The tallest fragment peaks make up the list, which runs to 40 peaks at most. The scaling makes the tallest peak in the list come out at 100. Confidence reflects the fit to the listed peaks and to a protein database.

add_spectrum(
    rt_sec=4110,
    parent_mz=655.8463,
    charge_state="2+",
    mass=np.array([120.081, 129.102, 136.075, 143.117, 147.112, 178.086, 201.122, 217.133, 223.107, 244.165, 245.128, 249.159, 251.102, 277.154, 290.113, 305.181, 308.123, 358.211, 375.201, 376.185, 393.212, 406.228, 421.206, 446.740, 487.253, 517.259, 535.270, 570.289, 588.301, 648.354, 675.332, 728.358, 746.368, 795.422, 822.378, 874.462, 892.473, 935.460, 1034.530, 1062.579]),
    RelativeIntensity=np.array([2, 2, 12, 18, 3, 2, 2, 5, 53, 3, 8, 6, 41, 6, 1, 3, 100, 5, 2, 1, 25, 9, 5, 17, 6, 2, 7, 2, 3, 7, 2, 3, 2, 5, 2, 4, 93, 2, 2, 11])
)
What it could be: {"YLVLC(+57.02)EAAFPK": 0.75}
Ion assignments: 120.081 immonium F | 129.102 y1-H2O | 136.075 immonium Y | 147.112 y1 | 244.165 y2 | 249.159 a2 | 277.154 b2 | 358.211 b3-H2O | 822.378 y7 | 935.460 y8 | 1034.530 y9

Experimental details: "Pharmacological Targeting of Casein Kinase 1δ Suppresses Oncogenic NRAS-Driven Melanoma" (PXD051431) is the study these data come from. Taxonomy: Homo sapiens. The study asks how oncogenic NRAS Q61 mutants are stabilised in melanoma and identifies CK1δ and the deubiquitinase USP46 as regulators. Tandem affinity purification coupled to mass spectrometry was used to find interactors of FLAG-S-tagged NRAS Q61R and USP46, compared with an empty vector control, in melanoma cells. Protease used: trypsin. Fragment spectra were generated by HCD and measured on Q Exactive.